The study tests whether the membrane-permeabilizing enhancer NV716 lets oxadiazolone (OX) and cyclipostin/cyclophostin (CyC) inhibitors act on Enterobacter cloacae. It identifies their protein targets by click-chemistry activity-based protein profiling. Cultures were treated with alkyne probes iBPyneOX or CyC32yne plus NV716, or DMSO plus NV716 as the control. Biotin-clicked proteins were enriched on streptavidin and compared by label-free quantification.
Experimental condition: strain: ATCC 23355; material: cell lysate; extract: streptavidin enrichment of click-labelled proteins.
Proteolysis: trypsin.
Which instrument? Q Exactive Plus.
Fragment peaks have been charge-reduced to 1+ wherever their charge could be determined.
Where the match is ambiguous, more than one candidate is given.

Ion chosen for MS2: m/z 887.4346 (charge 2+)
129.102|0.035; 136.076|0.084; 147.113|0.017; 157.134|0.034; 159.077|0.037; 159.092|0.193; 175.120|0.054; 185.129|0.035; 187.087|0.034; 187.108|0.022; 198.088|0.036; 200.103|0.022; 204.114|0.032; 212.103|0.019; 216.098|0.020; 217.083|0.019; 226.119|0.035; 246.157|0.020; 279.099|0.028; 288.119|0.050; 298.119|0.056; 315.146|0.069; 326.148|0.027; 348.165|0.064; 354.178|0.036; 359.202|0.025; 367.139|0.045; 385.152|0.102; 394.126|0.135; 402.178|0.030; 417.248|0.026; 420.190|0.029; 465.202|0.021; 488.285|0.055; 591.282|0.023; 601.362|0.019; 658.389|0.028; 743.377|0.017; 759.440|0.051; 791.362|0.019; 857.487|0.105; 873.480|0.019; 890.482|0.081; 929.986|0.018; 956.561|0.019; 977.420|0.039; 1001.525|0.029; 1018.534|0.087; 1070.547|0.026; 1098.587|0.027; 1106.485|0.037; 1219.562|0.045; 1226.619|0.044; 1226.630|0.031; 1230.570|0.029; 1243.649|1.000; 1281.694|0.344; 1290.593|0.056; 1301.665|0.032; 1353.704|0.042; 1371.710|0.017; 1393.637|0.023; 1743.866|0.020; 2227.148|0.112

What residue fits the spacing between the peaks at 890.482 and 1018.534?
A gap of 128.052 fits glutamine (Q), residue mass 128.059.

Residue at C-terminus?
Arginine (R).

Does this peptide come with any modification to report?
None to report.

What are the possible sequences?
ESWQPQQMSALALER
P(correct): 0.99
Other contenders: -

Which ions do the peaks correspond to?
int AL-CO (157.134); int SA (159.077); imm W (159.092); y1 (175.120); int AL (185.129); b2 (217.083); int QP (226.119); int WQ (315.146); int QPQ (354.178); b3-H2O (385.152); int SWQ (402.178); y3 (417.248); y4 (488.285); y7 (759.440); y8 (890.482); y9 (1018.534); y11-NH3 (1226.619); y11 (1243.649); y12-H2O (1353.704); y12 (1371.710)

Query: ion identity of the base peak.
Ion y11 is the peak at m/z 1243.649: the last 11 residues (PQQMSALALER), charge 1+.

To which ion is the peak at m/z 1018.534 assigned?
m/z 1018.534: y9, the last 9 residues (QMSALALER), charge 1+.

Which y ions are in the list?
y1, y3, y4, y7, y8, y9, y11 and y12.

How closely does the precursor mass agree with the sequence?
A theoretical m/z of 887.4331 puts the error at +1.7 ppm.